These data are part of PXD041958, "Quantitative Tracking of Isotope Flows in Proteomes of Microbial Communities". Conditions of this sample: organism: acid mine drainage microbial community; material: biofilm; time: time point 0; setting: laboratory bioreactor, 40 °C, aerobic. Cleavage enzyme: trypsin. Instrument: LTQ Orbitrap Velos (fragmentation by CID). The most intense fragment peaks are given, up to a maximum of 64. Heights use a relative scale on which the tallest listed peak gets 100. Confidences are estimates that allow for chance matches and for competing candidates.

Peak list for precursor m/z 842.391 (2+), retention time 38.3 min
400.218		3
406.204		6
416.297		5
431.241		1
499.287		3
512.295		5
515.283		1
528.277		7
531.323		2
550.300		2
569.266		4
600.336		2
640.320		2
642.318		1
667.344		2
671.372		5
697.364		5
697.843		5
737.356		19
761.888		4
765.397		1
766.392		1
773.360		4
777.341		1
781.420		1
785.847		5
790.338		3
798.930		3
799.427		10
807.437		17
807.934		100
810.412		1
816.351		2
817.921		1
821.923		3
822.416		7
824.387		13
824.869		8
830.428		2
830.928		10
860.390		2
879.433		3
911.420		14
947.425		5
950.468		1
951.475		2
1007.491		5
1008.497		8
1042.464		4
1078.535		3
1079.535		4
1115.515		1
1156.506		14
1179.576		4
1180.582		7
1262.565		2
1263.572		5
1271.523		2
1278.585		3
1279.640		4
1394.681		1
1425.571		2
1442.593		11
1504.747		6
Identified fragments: 406.204 -> y4 | 569.266 -> y5 | 737.356 -> y7 | 824.387 -> y8 | 911.420 -> y9 | 1042.464 -> y10 | 1156.506 -> y11 | 1271.523 -> y12 | 1442.593 -> y14 | 785.847 -> y15^2 | 528.277 -> b5 | 642.318 -> b6 | 773.360 -> b7 | 860.390 -> b8 | 947.425 -> b9 | 1115.515 -> b11 | 1278.585 -> b12 | 1425.571 -> y14-NH3 | 777.341 -> y15-NH3^2
Sequence: LKGNDNMSSPAYSSGR (99%)
Modified residues: none
Share of listed intensity explained: 31%
Backbone bonds with an ion: 10 of 15
Neutral mass: 1682.767 Da